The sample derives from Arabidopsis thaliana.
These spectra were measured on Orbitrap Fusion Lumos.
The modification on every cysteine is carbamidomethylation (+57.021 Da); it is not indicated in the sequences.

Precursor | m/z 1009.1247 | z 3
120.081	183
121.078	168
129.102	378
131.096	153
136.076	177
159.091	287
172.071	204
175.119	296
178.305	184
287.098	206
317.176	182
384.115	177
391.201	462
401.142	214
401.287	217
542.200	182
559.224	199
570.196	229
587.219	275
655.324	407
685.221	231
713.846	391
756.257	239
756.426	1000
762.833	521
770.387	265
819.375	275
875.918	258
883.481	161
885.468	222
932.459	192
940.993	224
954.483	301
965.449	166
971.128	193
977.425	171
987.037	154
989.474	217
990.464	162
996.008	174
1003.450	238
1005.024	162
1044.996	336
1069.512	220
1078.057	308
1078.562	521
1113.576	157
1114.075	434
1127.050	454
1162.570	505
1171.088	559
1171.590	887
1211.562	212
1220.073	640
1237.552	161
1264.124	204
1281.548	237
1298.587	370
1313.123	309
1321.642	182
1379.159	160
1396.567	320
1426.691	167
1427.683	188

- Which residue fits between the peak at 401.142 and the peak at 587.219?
  A residue mass of 186.079, that of tryptophan (W), matches the observed gap of 186.077.

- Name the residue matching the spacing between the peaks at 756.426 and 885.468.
  Difference 129.042, in line with glutamate (E) (residue mass 129.043).

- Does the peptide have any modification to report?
  Yes. Reportable: phosphorylation on S18.

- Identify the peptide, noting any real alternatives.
  #1 GNDNWDAFQNLLLKDNDS[Phospho]EPEELLR, 0.99

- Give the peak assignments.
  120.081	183 [Imm-F]
121.078	168 [unassigned]
129.102	378 [unassigned]
131.096	153 [unassigned]
136.076	177 [unassigned]
159.091	287 [Imm-W]
172.071	204 [b(2)]
175.119	296 [y(1)]
178.305	184 [unassigned]
287.098	206 [b(3)]
317.176	182 [unassigned]
384.115	177 [b(4)-17]
391.201	462 [unassigned]
401.142	214 [b(4)]
401.287	217 [y(3)]
542.200	182 [unassigned]
559.224	199 [a(5)]
570.196	229 [b(5)-17]
587.219	275 [b(5)]
655.324	407 [unassigned]
685.221	231 [b(6)-17]
713.846	391 [y(12)-98^2+]
756.257	239 [b(7)-17]
756.426	1000 [y(6)]
762.833	521 [y(12)^2+]
770.387	265 [y(13)-98^2+]
819.375	275 [y(13)^2+]
875.918	258 [y(14)^2+]
883.481	161 [y(15)-98^2+]
885.468	222 [y(7)]
932.459	192 [y(15)^2+]
940.993	224 [unassigned]
954.483	301 [y(8)-98]
965.449	166 [unassigned]
971.128	193 [unassigned]
977.425	171 [unassigned]
987.037	154 [unassigned]
989.474	217 [y(16)^2+]
990.464	162 [unassigned]
996.008	174 [unassigned]
1003.450	238 [precursor-17^3+]
1005.024	162 [unassigned]
1044.996	336 [y(17)-17^2+]
1069.512	220 [y(9)-98]
1078.057	308 [y(18)-98^2+]
1078.562	521 [y(18)-98^2+ 13C]
1113.576	157 [y(19)-98^2+]
1114.075	434 [unassigned]
1127.050	454 [y(18)^2+]
1162.570	505 [y(19)^2+]
1171.088	559 [y(20)-98^2+]
1171.590	887 [y(20)-98^2+ 13C]
1211.562	212 [y(20)-17^2+]
1220.073	640 [y(20)^2+]
1237.552	161 [unassigned]
1264.124	204 [y(21)-98^2+]
1281.548	237 [y(10)]
1298.587	370 [y(11)-98]
1313.123	309 [y(21)^2+]
1321.642	182 [unassigned]
1379.159	160 [unassigned]
1396.567	320 [y(11)]
1426.691	167 [y(12)-98]
1427.683	188 [y(12)-98 13C]